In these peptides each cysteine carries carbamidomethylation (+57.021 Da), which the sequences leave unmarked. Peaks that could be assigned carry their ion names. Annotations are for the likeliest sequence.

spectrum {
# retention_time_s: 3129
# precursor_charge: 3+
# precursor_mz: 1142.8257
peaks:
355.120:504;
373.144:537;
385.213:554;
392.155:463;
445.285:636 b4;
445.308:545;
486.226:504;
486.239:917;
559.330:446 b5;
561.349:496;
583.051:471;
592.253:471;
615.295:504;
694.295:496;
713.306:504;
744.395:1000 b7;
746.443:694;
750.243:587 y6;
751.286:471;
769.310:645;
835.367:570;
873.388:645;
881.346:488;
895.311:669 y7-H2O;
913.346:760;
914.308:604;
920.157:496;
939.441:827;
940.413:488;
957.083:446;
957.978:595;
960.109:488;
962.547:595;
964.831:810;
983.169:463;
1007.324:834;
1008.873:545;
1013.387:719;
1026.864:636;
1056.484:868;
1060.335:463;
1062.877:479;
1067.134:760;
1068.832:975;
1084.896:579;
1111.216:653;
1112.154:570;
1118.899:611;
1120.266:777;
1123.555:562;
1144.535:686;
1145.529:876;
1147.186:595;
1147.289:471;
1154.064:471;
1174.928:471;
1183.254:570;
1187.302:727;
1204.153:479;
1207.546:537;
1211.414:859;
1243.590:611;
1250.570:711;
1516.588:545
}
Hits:
#1 LFALNGQPNEEDEDPLESESSIVYDDEEEN, probability 0.60

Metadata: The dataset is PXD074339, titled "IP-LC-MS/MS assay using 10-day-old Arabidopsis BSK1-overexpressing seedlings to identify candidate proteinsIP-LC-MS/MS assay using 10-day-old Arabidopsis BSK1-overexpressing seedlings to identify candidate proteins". The specimen is from Arabidopsis thaliana. Seedling proteins extracted in sucrose/Tris buffer, anti-GFP magnetic bead immunoprecipitation, DTT reduction, iodoacetamide alkylation, trypsin digestion; Easy-nLC 1200 coupled to timsTOF Pro LC-MS/MS. Sample conditions: material: seedlings; time: 10 days; extract: anti-GFP immunoprecipitation. The protease here was trypsin. The instrument was timsTOF Pro, and the fragmentation method was CID.